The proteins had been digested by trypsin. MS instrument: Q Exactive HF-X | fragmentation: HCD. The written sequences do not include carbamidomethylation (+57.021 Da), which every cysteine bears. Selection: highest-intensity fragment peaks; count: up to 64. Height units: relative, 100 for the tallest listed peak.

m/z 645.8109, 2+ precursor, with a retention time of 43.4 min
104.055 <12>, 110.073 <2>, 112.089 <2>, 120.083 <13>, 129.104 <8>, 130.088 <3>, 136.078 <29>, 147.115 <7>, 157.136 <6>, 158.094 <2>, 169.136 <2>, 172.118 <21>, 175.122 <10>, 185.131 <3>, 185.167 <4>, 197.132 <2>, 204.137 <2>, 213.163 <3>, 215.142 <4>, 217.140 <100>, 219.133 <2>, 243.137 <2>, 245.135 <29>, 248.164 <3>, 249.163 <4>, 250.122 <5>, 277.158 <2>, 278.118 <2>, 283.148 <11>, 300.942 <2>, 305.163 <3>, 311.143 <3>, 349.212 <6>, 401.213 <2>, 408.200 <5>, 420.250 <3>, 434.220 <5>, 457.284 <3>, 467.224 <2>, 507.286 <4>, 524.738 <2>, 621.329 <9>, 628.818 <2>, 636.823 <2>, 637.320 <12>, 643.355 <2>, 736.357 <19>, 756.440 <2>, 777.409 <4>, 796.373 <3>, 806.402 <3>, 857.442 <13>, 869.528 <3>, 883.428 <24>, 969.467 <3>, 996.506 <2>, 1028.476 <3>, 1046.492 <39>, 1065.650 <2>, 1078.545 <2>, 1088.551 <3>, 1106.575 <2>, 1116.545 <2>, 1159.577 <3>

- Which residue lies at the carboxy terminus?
  Lysine [K].

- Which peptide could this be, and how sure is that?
  MIYFDNSATTK - 90%

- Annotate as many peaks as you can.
  217.140 = a2, 1046.492 = y9, 136.078 = imm. Y, 245.135 = b2, 883.428 = y8, 736.357 = y7, 120.083 = imm. F, 104.055 = imm. M, 283.148 = YF-CO internal, 621.329 = y6, 129.104 = y1-H2O, 147.115 = y1, 349.212 = y3, 408.200 = b3, 249.163 = IY-CO internal, 507.286 = y5, 311.143 = YF internal, 420.250 = y4, 248.164 = y2, 1028.476 = y9-H2O, 1159.577 = y10, 130.088 = y1-NH3, 277.158 = IY internal

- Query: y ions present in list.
  y1, y2, y3, y4, y5, y6, y7, y8, y9 and y10.

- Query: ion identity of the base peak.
  The identity of the m/z 217.140 peak is a2: the first 2 residues (MI), charge 1+, minus CO.

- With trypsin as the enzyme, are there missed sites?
  There are none.